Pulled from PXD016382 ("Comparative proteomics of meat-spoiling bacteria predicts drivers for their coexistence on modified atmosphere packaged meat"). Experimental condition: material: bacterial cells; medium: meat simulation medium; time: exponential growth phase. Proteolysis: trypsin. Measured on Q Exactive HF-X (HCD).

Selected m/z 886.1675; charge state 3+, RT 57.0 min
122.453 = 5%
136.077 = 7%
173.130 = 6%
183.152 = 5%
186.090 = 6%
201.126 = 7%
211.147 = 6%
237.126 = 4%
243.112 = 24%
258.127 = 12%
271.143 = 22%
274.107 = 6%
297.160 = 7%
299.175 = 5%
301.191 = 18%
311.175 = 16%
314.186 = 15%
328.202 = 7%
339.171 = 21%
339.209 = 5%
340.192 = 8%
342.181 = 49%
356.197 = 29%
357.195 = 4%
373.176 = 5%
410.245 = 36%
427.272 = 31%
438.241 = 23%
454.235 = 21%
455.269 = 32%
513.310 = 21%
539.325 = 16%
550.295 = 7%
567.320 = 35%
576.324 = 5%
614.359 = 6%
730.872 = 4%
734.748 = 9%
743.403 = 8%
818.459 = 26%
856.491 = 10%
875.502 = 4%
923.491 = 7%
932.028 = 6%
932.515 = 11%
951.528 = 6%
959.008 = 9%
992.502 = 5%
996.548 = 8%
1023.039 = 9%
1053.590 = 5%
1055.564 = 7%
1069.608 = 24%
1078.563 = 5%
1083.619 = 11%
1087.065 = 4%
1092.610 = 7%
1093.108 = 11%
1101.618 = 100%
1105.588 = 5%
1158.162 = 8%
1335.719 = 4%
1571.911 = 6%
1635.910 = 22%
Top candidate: VGNALPLENIPVGTVIHNIEM(+15.99)KPGK
Match confidence: highly likely, 90%
Formula: C118H198N32O35S; Monoisotopic mass: 2655.4418 Da; Bonds covered: 9 of 24; Source protein: Large ribosomal subunit protein uL2 (rplB, A0AAW9JSH4); Residues: 126-150; Taxon: Carnobacterium maltaromaticum; Residues the ladder does not order: V1-N3, P6-L7, N9-I10, P11-N18, I19-E20, M21-K22, P23-K25
Ions assigned: {"243.11": "int. GNA", "271.14": "b3", "299.18": "int. NAL", "301.19": "y3", "314.19": "a4", "340.19": "int. PLE", "342.18": "b4", "356.20": "int. GNAL", "427.27": "a5", "438.24": "b5-NH3", "454.24": "int. PLEN", "455.27": "b5", "567.32": "int. PLENI", "576.32": "y5", "818.46": "y7", "932.03": "y17^2+", "996.55": "y18^2+", "1092.61": "y20-H2O^2+", "1093.11": "y20-NH3^2+", "1101.62": "y20^2+", "1105.59": "b21-H2O^2+", "1158.16": "y21^2+", "1571.91": "y15-CH4SO", "1635.91": "y15"}